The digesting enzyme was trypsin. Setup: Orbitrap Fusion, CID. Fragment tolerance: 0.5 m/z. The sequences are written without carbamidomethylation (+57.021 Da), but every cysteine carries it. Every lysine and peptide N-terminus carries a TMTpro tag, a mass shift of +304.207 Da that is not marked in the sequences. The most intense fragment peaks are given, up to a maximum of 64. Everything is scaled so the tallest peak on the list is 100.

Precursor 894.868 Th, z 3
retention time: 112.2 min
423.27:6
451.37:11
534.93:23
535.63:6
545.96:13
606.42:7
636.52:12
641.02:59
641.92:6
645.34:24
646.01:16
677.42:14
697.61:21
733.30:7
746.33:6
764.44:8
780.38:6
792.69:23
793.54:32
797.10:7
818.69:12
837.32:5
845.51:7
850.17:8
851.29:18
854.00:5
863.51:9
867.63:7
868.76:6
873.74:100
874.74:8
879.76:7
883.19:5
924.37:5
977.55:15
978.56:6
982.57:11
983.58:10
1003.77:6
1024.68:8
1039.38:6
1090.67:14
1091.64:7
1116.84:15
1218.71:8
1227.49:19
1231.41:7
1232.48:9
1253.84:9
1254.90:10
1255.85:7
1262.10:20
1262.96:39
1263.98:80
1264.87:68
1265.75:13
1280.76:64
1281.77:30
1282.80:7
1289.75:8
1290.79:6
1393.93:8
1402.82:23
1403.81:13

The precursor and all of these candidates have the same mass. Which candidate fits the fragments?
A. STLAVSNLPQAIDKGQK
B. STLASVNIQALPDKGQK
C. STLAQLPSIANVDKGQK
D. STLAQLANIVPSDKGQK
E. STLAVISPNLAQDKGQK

STLASVNIQALPDKGQK, listed as B.

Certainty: firm, 99%
Explained peaks:
451.37  y1
534.93  y4++
545.96  b8++
606.42  b3
636.52  y3 or b10-H2O++
645.34  b10++
677.42  b4
697.61  y7++
764.44  b5
797.10  y9++
845.51  b6-H2O
854.00  y10++
863.51  b6
977.55  b7
978.56  b7 iso1
1003.77  y13++
1039.38  y14++
1090.67  b8
1091.64  b8 iso1
1116.84  b16++
1218.71  b9
1280.76  y6
1281.77  y6 iso1
1289.75  b10
1290.79  b10 iso1
1393.93  y7
1402.82  b11
1403.81  b11 iso1